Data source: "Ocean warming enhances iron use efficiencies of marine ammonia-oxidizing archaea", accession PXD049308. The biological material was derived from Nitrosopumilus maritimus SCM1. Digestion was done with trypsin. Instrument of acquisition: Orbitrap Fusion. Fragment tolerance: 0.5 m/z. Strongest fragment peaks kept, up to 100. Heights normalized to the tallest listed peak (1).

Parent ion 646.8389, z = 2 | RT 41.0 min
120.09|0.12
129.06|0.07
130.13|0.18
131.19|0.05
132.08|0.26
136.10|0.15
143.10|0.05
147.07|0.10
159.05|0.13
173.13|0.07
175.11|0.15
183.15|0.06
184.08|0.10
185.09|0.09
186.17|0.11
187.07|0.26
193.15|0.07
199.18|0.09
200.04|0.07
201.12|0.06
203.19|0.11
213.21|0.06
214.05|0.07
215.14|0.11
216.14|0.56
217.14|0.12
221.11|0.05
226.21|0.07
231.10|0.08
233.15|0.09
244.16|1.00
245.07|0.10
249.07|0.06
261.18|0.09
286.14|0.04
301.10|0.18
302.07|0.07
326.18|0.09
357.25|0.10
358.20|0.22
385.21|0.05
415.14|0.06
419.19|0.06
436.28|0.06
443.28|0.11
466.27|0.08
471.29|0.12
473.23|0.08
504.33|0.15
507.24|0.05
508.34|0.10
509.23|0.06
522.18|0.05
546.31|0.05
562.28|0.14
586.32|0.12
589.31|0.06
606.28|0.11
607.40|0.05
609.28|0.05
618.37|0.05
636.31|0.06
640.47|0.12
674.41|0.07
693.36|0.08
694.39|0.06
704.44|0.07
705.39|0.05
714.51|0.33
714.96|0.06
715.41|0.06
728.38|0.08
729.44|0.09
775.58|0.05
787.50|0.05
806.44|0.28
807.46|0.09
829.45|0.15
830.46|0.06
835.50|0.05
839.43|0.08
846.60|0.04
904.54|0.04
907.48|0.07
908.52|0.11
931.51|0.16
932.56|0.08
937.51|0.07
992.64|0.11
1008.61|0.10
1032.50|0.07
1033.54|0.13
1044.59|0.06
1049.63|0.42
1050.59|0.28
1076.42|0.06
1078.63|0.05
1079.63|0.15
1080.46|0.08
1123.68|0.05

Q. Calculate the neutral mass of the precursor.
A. Mass (neutral) 1291.663 Da, computed as (m/z − 1.00728) × 2.

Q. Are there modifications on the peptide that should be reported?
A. No, none.

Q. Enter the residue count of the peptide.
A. 11 residues in total.

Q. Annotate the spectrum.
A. y1 +K at 147.07; y3 +IP at 357.25; y4 +F at 504.33; y6 +PI at 714.51; y7 +D at 829.45; y8 +Y at 992.64; y9 +G at 1049.63; y10^2+ +W at 618.37; b3 +GWG at 301.10; y1-H2O at 129.06; y1-NH3 at 130.13; a2 at 216.14; a4 at 436.28; y2 or b2 at 244.16; immonium F at 120.09; immonium Y at 136.10; immonium W at 159.05; y7 iso1 at 830.46; y9 iso1 at 1050.59

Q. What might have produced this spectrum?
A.
  GWGYDPIFIPK, secure, 99%

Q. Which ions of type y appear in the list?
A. y1, y3, y4, y6, y7, y8, y9 and y10.